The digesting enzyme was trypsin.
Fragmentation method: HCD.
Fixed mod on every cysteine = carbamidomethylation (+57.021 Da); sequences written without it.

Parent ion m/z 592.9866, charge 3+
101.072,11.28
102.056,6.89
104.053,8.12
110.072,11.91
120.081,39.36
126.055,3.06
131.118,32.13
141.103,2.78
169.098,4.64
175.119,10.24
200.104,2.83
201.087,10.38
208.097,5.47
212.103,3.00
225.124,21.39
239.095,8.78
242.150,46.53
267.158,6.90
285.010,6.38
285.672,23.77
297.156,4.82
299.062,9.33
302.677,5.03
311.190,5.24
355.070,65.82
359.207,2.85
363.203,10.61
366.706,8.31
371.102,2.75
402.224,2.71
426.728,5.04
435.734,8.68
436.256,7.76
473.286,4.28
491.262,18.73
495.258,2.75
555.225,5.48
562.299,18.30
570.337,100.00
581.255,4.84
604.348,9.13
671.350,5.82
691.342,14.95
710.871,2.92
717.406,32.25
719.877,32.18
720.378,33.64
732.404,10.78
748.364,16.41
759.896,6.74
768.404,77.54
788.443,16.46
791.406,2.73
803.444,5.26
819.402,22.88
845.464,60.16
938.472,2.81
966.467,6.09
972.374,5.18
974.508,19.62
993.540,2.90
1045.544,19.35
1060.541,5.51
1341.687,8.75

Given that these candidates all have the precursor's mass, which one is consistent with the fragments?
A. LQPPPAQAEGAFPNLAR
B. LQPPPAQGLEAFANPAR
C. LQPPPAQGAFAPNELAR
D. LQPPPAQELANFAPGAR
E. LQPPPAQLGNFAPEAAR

The answer is A. Matched b and y ion counts: 20 for A, 10 for B, 10 for C, 10 for D and 10 for E.

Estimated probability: 0.99
Interpreted peaks:
101.072 → imm(Q)
102.056 → imm(E)
120.081 → imm(F)
141.103 → internal PA-CO
169.098 → internal PA
175.119 → y1
200.104 → internal AQ
201.087 → internal AE
212.103 → internal PN
225.124 → b2-NH3
242.150 → b2
285.672 → y5^2+
297.156 → internal PAQ
359.207 → y6^2+
363.203 → internal PPPA
436.256 → b4
473.286 → y4
491.262 → internal PPPAQ
562.299 → internal PPPAQA
570.337 → y5
604.348 → b6
671.350 → y13^2+
710.871 → y14-H2O^2+
717.406 → y6
719.877 → y14^2+
720.378 → y14^2+ 13C
732.404 → b7
759.896 → y15-NH3^2+
768.404 → y15^2+
788.443 → y7
803.444 → b8
845.464 → y8
974.508 → y9
1045.544 → y10
1060.541 → b11
1341.687 → y13